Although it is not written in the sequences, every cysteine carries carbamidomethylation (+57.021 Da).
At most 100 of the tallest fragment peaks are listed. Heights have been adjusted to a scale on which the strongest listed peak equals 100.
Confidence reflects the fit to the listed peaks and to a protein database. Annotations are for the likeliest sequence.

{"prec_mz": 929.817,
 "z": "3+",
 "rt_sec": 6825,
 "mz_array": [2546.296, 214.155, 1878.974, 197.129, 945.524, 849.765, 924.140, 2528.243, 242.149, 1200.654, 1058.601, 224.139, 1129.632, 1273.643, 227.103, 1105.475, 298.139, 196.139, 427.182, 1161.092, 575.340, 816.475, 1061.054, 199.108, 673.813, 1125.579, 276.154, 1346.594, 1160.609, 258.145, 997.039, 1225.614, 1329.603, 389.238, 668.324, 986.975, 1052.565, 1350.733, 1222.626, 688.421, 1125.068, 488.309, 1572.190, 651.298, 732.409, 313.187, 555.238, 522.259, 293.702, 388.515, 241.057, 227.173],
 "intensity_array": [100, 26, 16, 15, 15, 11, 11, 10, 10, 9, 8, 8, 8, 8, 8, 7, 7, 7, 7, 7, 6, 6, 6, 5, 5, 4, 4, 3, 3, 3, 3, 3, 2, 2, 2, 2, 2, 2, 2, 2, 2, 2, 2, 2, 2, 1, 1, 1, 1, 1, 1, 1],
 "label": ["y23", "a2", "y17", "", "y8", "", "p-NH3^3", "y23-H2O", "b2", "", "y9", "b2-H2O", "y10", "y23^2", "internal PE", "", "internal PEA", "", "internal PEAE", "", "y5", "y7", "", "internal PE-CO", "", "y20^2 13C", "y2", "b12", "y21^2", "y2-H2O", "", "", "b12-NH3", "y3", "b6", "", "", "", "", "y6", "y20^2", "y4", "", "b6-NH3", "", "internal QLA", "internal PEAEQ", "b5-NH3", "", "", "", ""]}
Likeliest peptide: QLPEAEQLAQTDIQAAIEQLSVLEK plus a sodium ion in place of a proton (+21.982 Da), site not determined
Confidence in the match: 0.90
Protein's organism: Sordaria macrospora

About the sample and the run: Organism of origin: Sordaria macrospora. Proteins were cut into peptides with trypsin.